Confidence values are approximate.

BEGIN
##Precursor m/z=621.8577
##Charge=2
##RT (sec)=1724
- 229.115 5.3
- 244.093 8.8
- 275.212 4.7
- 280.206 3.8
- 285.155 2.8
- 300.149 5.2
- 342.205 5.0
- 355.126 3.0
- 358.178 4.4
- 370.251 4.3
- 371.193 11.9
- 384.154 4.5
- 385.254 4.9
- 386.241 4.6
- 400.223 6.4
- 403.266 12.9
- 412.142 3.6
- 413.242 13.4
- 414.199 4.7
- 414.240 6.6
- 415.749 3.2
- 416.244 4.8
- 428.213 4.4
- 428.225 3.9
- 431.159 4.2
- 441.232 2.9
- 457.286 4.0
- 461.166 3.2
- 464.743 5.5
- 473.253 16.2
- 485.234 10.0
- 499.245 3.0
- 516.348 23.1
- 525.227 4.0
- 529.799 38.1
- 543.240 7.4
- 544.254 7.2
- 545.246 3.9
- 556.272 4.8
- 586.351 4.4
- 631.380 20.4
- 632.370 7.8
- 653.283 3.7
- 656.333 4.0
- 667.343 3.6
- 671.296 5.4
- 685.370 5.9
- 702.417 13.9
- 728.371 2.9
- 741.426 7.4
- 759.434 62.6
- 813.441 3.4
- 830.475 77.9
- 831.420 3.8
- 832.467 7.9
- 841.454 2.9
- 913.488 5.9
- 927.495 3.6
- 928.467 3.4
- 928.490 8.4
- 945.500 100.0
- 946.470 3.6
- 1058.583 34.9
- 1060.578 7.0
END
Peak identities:
internal DAG 244.09
y2+ 275.21
b3-H2O+ 280.21
internal LID 342.21
y3-H2O+ 385.25
y3-NH3+ 386.24
y3+ 403.27
b4+ 413.24
internal ADIQ 428.21
y9-NH3++ 464.74
y9++ 473.25
y4+ 516.35
y10++ 529.80
y5+ 631.38
y6+ 702.42
y7-H2O+ 741.43
y7+ 759.43
y8-NH3+ 813.44
y8+ 830.48
y9-H2O+ 927.50
y9-NH3+ 928.47
y9+ 945.50
y10+ 1058.58
Peptide matches:
#1 ALIDAGADIQKK (secure)
Mods: none
Formula: C54H95N15O18
Precursor mass error: +2.3 ppm
Backbone bonds with an ion: 9 of 11
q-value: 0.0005
Order not fixed by the main ion series: A1-L2

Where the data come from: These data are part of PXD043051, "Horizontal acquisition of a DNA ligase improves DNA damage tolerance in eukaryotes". The sample was sourced from Adineta vaga. The protein sample was treated with trypsin for digestion. Spectra were acquired on timsTOF Pro.